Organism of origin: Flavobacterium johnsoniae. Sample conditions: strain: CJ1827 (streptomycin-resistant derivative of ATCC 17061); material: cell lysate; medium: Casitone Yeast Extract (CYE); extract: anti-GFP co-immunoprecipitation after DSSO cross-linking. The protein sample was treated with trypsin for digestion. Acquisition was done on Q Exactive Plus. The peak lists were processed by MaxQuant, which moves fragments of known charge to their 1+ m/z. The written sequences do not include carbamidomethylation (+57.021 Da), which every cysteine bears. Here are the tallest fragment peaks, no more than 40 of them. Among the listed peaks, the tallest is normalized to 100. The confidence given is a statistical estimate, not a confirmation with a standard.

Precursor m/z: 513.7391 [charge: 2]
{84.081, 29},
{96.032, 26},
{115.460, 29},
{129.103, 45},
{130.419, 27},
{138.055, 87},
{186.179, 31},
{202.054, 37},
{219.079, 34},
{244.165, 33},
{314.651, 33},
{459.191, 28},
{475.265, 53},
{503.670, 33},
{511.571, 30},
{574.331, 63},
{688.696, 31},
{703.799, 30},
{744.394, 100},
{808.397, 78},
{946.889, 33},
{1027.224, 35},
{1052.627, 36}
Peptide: AM[Oxidation]SM[Oxidation]VAGTAR (prob. 90%)
Modified residues: oxidation on M2 and oxidation on M4; Explained intensity: 24%; Bond coverage: 3 of 9; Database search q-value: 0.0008; Precursor neutral mass: 1025.464 Da; Order not shown by the fragments: A1-M2, S3-M4, A6-R10
Identified fragments:
  219.079 b2
  475.265 y5
  574.331 y6
  808.397 y8